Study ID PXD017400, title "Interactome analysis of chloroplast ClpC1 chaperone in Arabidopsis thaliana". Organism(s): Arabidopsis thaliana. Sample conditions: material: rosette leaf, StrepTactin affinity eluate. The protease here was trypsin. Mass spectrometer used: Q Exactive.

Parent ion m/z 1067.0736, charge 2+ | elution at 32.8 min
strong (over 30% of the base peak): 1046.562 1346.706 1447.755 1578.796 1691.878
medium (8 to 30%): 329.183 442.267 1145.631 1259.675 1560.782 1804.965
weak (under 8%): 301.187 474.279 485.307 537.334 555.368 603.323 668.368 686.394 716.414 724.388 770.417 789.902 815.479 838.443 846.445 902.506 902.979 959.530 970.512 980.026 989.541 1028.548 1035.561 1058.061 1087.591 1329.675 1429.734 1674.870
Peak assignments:
1578.796	y15
1447.755	y14
1691.878	y16
1046.562	y10
1346.706	y13
1804.965	y17
1259.675	y12
1145.631	y11
442.267	b4
1560.782	y15-H2O
329.183	b3
989.541	y9
1674.870	y16-NH3
1429.734	y14-H2O
603.323	y5
902.506	y8
474.279	y4
1087.591	b10
716.414	y6
301.187	a3
1058.061	p-H2O^2
980.026	b19^2
1329.675	y13-NH3
789.902	y15^2
846.445	y16^2
1028.548	y10-H2O
686.394	b6
815.479	y7
724.388	y14^2
970.512	b9-H2O
902.979	y17^2
959.530	y18^2
770.417	b7-NH3
Proposed sequence: NTLLIMTSNVGSSVIEK(cam)GGR 70%; alternatively none of these 30%
Neutral mass: 2132.133 Da